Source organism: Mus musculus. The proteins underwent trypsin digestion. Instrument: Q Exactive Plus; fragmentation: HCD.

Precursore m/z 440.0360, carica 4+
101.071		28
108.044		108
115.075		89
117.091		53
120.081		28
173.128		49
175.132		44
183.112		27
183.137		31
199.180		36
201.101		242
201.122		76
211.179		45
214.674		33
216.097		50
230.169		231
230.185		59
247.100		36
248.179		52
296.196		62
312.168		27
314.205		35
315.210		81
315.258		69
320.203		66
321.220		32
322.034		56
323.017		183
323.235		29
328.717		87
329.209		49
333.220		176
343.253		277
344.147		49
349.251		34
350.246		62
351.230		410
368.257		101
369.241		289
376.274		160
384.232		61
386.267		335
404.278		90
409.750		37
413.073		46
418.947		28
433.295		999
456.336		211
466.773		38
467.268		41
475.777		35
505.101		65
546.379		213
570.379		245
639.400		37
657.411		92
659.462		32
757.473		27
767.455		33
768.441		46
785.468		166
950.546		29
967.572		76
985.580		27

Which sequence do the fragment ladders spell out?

The precursor at m/z 440.0360, charge 4+, has a neutral mass of 1756.115 Da.

y ions read from the C-terminal end; the starting point is water plus a proton (19.018):
y1 376.274: +357.256 = K(+229.16)
y2 433.295: +57.021 = G
y3 546.379: +113.084 = L/I
y4 659.462: +113.083 = L/I
Subtracting the last y ion from MH+: 1097.66 = a gap (residues unknown)

The b series is read from the N-terminus and starts from a proton (1.007):
b1 343.253: +342.246 = L/I with the terminal +229.16
b2 456.336: +113.083 = L/I
b3 570.379: +114.043 = N
b4 657.411: +87.032 = S
b5 785.468: +128.057 = Q
b7 985.580: +200.112 = possibly L/I + S, or T + V

Given the precursor mass, the b ion at 985.580 and the y ion at 659.462 break bonds that are 113.09 apart: L/I

So far the sequence reads [TMT6plex]-LLNSQ[gap 200.112]LLLGK[TMT6plex], with masses in place of the unread parts. Mass does not tell L from I, so L stands for either.

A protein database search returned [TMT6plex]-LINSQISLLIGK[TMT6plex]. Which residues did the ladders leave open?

Gap 200.112 -> IS (200.116)
Peptide mass: 1756.123 Da (calculated).

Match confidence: high, 99%
Assignments: 376.27 = y1 | 433.30 = y2 | 546.38 = y3 | 659.46 = y4 | 343.25 = b1 | 456.34 = b2 | 570.38 = b3 | 657.41 = b4 | 785.47 = b5 | 985.58 = b7 | 639.40 = b4-18 | 767.46 = b5-18 | 768.44 = b5-17 | 967.57 = b7-18 | 315.26 = a1 | 757.47 = a5 | 173.13 = IS-28 internal | 183.11 = IS-18 internal | 201.12 = IS internal | 216.10 = SQ internal | 296.20 = ISL-18 internal | 314.21 = ISL internal | 101.07 = imm Q | 230.17 = tag ion